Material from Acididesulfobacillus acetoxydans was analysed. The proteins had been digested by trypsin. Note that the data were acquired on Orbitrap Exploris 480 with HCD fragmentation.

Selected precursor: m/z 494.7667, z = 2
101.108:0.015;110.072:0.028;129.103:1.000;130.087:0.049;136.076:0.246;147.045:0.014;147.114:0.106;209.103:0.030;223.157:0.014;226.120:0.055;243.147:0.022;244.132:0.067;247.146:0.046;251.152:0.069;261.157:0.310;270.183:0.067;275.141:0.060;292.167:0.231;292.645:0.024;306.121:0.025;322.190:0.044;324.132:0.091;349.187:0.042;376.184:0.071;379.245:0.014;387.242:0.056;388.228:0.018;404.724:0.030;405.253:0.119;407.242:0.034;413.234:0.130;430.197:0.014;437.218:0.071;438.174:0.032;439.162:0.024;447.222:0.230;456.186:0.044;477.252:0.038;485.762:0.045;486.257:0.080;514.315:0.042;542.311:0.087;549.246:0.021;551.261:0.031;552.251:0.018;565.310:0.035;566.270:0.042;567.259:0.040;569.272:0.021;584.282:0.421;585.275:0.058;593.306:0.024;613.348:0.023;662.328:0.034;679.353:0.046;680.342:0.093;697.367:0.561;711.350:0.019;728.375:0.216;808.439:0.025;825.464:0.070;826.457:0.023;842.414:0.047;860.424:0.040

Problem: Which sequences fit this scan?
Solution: {"YKIHADNK": "firm"}

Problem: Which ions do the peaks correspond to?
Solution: y1-18 = 129.103 | y6 = 697.367 | y5 = 584.282 | y2 = 261.157 | immonium Y = 136.076 | b2 = 292.167 | y4 = 447.222 | b6 = 728.375 | y7^2+ = 413.234 | b3 = 405.253 | y1 = 147.114 | y6-17 = 680.342 | HAD internal = 324.132 | b4 = 542.311 | p-17^2+ = 486.257 | IHAD internal = 437.218 | y3 = 376.184 | y7 = 825.464 | IH internal = 251.152 | y2-17 = 244.132 | b2-17 = 275.141 | b3-18 = 387.242 | y1-17 = 130.087 | b7 = 842.414 | y6-18 = 679.353 | p-18^2+ = 485.762 | IHA internal = 322.190 | y6^2+ = 349.187 | a4 = 514.315 | y5-18 = 566.270 | y5-17 = 567.259 | HADN internal = 438.174 | HA internal = 209.103 | y7-17^2+ = 404.724 | immonium H = 110.072 | y7-17 = 808.439 | y5^2+ = 292.645 | b5 = 613.348 | y2-18 = 243.147 | b6-17 = 711.350 | b3-17 = 388.228 | immonium K = 101.108 | y4-17 = 430.197 | KIH internal = 379.245 | IH-28 internal = 223.157

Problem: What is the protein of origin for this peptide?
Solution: Phosphoserine aminotransferase (serC, A0A8S0XUR1), residues 223 to 230.

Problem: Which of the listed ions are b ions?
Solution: b2, b3, b4, b5, b6 and b7.

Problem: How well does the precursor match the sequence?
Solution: The m/z should be 494.7642 in theory, so the error is +5.1 ppm.

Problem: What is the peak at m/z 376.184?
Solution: The identity of the m/z 376.184 peak is y3: the last 3 residues (DNK), charge 1+.